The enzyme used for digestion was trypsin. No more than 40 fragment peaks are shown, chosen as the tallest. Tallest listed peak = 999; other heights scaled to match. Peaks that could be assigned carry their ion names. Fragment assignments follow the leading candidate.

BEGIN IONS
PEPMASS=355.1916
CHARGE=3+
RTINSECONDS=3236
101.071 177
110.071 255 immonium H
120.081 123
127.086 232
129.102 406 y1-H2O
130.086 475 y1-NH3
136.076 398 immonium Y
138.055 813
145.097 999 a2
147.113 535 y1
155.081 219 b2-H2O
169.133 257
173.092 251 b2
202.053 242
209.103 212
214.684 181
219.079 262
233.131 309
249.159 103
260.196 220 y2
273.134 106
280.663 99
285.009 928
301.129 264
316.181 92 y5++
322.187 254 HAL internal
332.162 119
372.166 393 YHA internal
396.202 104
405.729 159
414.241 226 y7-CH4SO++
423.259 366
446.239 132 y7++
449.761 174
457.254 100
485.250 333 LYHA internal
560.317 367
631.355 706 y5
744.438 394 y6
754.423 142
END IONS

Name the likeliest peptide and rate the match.
ATM(+15.99)LYHALK [almost certain, 99%]

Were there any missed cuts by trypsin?
None.

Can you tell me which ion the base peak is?
It is a2 at m/z 145.097: the first 2 residues (AT), charge 1+, minus CO.

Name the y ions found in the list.
y1, y2, y5, y6 and y7.